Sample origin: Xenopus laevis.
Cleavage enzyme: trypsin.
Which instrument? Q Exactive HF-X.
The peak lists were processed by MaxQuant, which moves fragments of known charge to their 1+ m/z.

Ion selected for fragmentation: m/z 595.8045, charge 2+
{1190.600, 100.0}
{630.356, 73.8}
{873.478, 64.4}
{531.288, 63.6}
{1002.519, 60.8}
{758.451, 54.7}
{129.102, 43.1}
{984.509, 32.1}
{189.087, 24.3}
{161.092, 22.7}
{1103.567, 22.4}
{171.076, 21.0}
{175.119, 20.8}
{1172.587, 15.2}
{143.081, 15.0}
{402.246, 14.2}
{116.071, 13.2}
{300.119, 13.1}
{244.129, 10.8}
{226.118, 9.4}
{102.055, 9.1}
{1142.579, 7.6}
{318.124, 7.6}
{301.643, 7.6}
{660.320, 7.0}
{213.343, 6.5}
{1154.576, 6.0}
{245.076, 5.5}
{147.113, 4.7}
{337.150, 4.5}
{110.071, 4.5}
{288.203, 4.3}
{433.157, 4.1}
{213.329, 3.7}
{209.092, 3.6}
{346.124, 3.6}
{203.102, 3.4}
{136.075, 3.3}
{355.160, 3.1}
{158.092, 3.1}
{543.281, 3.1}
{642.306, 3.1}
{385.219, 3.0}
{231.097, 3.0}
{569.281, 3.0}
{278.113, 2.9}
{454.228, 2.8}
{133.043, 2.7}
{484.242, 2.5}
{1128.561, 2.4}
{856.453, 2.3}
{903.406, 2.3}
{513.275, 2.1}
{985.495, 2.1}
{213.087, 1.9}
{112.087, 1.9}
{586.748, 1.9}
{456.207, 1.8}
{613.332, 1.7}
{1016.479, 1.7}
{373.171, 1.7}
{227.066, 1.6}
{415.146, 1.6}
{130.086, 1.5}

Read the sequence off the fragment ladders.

For the precursor at m/z 595.8045 in charge state 2+, the neutral mass is 1189.594 Da.

y-ion ladder, read starting at the C-terminus, from H2O plus a proton (19.018):
y1 175.119: +156.101 = R
y2 288.203: +113.084 = L/I
y3 402.246: +114.043 = N
y4 531.288: +129.042 = E
y5 630.356: +99.068 = V
y6 758.451: +128.095 = K
y7 873.478: +115.027 = D
y8 1002.519: +129.041 = E
y9 1103.567: +101.048 = T
Beyond the last y ion, up to the whole peptide (MH+): 87.03 = S

b ions in order from the N-terminus, measured from a proton (1.007):
b2 189.087: +188.080 = possibly G + M, or S + T (order not shown)
b4 433.157: +244.070 = possibly D + E, or M(+15.99) + P (order not shown)
b6 660.320: +227.163 = possibly K + V (order not shown)
b8 903.406: +243.086 = possibly D + Q, or E + N, or G + W (order not shown)
b9 1016.479: +113.073 = L/I
What is left from the last b ion to MH+ less water: 156.11 = R

Match = STEDKVENIR, mass (calc.) = 1189.594 Da. Note that the steps do not separate L from I.

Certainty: 0.99
Peaks accounted for: 175.12 is y1; 288.20 is y2; 402.25 is y3; 531.29 is y4; 630.36 is y5; 758.45 is y6; 873.48 is y7; 1002.52 is y8; 1103.57 is y9; 189.09 is b2; 433.16 is b4; 660.32 is b6; 903.41 is b8; 1016.48 is b9; 158.09 is y1-NH3; 385.22 is y3-NH3; 513.28 is y4-H2O; 613.33 is y5-NH3; 856.45 is y7-NH3; 984.51 is y8-H2O; 985.50 is y8-NH3; 543.28 is y9-H2O²⁺; 171.08 is b2-H2O; 300.12 is b3-H2O; 415.15 is b4-H2O; 642.31 is b6-H2O; 161.09 is a2; 1190.60 is precursor; 203.10 is TE-CO internal; 213.09 is TE-H2O internal; 227.07 is ED-H2O internal; 231.10 is TE internal; 244.13 is DK internal; 245.08 is ED internal; 346.12 is TED internal; 355.16 is EDK-H2O internal; 373.17 is EDK internal; 102.06 is Imm-E; 112.09 is Imm-R-NH3